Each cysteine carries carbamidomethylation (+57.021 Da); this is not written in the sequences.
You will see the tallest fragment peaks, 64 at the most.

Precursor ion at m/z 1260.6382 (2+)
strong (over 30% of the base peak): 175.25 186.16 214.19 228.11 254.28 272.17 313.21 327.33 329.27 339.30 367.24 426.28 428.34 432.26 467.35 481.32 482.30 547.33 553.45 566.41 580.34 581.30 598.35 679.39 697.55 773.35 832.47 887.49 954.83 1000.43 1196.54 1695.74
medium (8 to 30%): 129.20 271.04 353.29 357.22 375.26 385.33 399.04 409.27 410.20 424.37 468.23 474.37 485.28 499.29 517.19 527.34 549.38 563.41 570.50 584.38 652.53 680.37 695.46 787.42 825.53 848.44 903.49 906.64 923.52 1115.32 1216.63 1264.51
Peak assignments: 375.26: y3 +PMK, 432.26: y4 +G, 547.33: y5 +D, 773.35: y7 +PE, 887.49: y8 +N, 1000.43: y9 +I, 1115.32: y10 +D, 1216.63: y11 +T, 1695.74: y16, 848.44: y16²⁺, 272.17: b3 +GIT, 385.33: b4 +I, 499.29: b5 +N, 598.35: b6 +V, 697.55: b7 +V, 825.53: b8 +Q, 129.20: y1-H2O, 903.49: y17-H2O²⁺, 254.28: b3-H2O, 367.24: b4-H2O, 481.32: b5-H2O, 482.30: b5-NH3, 580.34: b6-H2O, 581.30: b6-NH3, 679.39: b7-H2O, 570.50: a6, 357.22: a4 or y3-H2O
Proposed peptide: GITINVVQPGPIDTDINPEDGPMK [99%]
Formula: C109H178N28O38S | Monoisotopic mass: 2519.2578 Da | Error: +1.6 ppm | Share of listed intensity explained: 49% | Bonds covered: 14 of 23 | Neutral mass: 2519.262 Da | Residues whose order the peaks leave open: G1-T3, P9-D13, P18-E19, P22-K24

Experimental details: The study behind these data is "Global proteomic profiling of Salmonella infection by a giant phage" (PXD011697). Sample source (organism): Salmonella phage SPN3US. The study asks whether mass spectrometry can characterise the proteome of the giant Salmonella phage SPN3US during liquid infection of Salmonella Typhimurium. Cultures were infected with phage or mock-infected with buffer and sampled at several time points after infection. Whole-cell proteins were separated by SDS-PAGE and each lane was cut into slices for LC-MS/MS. Conditions of this sample: material: cells; medium: M9CA medium with glucose. The sample was digested using trypsin. The instrument was Orbitrap Fusion Lumos. Fragment tolerance: 0.5 m/z.